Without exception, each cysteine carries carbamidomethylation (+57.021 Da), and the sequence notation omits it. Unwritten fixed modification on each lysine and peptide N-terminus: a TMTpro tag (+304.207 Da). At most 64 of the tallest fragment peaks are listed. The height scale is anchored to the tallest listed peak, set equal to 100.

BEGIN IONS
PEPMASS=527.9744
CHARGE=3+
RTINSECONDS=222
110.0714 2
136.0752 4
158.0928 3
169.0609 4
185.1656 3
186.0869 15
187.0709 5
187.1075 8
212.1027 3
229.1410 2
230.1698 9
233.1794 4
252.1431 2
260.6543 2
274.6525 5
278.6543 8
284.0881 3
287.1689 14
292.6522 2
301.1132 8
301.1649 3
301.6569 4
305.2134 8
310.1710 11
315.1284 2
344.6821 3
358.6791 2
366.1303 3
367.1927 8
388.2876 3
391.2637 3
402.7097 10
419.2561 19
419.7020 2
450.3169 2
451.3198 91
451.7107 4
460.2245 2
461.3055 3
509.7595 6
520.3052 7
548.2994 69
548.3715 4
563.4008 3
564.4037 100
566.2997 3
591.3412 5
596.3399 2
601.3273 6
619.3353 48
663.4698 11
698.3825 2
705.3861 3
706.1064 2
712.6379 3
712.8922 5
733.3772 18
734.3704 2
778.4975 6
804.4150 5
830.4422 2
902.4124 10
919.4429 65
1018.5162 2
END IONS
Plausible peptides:
  NEANADVLK, secure, 99%
Mods: only the fixed ones
Theoretical neutral mass: 1580.9019 Da
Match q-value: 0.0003
Protein's organism: Homo sapiens
Measured neutral mass: 1580.901 Da
Annotated peaks:
- int AN-28, 158.0928
- int AN, 186.0869
- int AD, 187.0709
- int NAD, 301.1132
- cleaved tag, 305.2134
- int EAN, 315.1284
- a1, 391.2637
- b1, 419.2561
- y1, 451.3198
- a2, 520.3052
- b2, 548.2994
- y2, 564.4037
- a3, 591.3412
- b3-18, 601.3273
- b3, 619.3353
- y3, 663.4698
- a4, 705.3861
- b4, 733.3772
- y4, 778.4975
- b5, 804.4150
- b6-17, 902.4124
- b6, 919.4429
- b7, 1018.5162

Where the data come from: Species sampled: Homo sapiens. Sample conditions: run type: fraction series; material: spinal cord tissue; extract: high-pH reversed-phase peptide fraction; fraction: 62. Proteolysis: trypsin. Instrument used: Orbitrap Astral. Fragmentation used: HCD.